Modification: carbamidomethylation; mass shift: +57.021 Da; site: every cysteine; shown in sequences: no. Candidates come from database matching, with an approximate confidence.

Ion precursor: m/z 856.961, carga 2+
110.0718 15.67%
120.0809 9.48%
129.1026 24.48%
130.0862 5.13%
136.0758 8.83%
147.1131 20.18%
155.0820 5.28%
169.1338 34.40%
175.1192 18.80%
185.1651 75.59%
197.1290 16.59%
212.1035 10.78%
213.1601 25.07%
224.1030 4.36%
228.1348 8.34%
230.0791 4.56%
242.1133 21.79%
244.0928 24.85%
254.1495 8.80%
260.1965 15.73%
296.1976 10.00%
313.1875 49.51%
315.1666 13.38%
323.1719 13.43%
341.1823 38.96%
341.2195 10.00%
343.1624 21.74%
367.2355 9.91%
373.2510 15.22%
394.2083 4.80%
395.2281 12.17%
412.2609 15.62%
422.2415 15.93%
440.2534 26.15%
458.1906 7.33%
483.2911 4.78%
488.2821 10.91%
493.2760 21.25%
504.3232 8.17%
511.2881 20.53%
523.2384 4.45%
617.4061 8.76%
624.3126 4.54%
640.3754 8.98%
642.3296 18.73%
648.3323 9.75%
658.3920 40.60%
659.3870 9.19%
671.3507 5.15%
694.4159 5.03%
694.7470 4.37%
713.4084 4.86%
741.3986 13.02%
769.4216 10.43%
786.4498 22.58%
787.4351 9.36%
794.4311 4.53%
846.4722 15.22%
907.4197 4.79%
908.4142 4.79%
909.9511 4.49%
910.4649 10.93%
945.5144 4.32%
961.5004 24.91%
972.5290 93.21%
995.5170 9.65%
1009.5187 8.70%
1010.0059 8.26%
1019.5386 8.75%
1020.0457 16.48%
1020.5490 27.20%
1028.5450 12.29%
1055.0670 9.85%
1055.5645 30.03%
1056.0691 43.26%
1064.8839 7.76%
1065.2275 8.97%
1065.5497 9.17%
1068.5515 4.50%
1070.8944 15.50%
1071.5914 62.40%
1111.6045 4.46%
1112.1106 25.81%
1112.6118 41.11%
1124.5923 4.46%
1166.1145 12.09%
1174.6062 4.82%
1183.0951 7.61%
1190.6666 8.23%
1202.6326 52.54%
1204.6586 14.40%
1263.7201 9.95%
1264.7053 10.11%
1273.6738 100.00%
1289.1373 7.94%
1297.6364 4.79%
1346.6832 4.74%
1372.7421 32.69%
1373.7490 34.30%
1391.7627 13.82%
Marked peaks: 1273.6738 y11, 972.5290 y8, 1071.5914 y9, 1202.6326 y10, 313.1875 a4, 658.3920 y6, 341.1823 b4, 1373.7490 y12 isotope, 1372.7421 y12, 440.2534 b5, 786.4498 y7, 242.1133 b3, 493.2760 b6-H2O, 511.2881 b6, 175.1192 y1, 642.3296 b7, 422.2415 b5-H2O, 373.2510 y3, 323.1719 b4-H2O, 741.3986 b8, 488.2821 y4, 769.4216 y7-NH3, 296.1976 int PVV, 367.2355 int PVVA, 640.3754 y6-H2O, 254.1495 int GPV, 483.2911 a6, 624.3126 b7-H2O, 224.1030 b3-H2O
Assignment: SGPVVAMVWQGLDVVR
Confidence: 99%
Modifications: none; Chemical formula: C77H125N21O21S; Calculated mass: 1711.9080 Da; Backbone bonds with an ion: 11 of 15; Taxon: Homo sapiens; Residues whose order the peaks leave open: S1-P3, G11-L12

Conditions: The biological source of the sample is Homo sapiens. Fragment ions were generated by HCD.